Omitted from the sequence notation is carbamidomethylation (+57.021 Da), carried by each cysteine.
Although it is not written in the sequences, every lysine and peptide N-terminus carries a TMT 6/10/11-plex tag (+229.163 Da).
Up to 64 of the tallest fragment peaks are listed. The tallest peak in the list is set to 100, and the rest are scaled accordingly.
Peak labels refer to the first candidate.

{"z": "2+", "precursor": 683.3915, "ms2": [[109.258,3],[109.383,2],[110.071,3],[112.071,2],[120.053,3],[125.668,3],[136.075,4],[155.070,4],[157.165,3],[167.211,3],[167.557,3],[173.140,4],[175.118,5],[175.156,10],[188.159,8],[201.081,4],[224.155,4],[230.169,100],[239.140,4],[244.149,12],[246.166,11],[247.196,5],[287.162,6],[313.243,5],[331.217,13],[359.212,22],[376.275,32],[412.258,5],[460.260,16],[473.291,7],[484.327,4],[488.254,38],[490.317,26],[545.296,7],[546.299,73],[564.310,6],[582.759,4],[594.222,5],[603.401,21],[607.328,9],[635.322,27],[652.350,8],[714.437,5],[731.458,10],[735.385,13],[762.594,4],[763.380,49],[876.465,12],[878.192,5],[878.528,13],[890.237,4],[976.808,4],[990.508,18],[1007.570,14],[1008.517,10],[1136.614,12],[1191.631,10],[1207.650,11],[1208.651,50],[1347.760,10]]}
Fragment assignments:
| m/z | ion |
|---|---|
| 376.275 | y1 +K |
| 490.317 | y2 +N |
| 603.401 | y3 +L |
| 731.458 | y4 +Q |
| 878.528 | y5 +F |
| 1007.570 | y6 +E |
| 359.212 | b1 +E |
| 488.254 | b2 +E |
| 635.322 | b3 +F |
| 763.380 | b4 +Q |
| 876.465 | b5 +L |
| 990.508 | b6 +N |
| 473.291 | y2-17 |
| 714.437 | y4-17 |
| 331.217 | a1 |
| 460.260 | a2 |
| 607.328 | a3 |
| 735.385 | a4 |
| 230.169 | tag ion |
Sequences that fit:
1. EEFQLNK: 99%
Monoisotopic mass: 1364.7706 Da | Share of listed intensity explained: 56% | Bond coverage: 6 of 6 | Source protein: Collagen alpha-5(VI) chain (Col6a5, A6H584)

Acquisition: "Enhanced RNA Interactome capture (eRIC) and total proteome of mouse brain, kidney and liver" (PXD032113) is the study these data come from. This one is from Mus musculus. Sample conditions: strain: C57BL/6J; genotype: wild type. Peptides were produced with trypsin as the protease. Spectra were acquired on Orbitrap Fusion Lumos.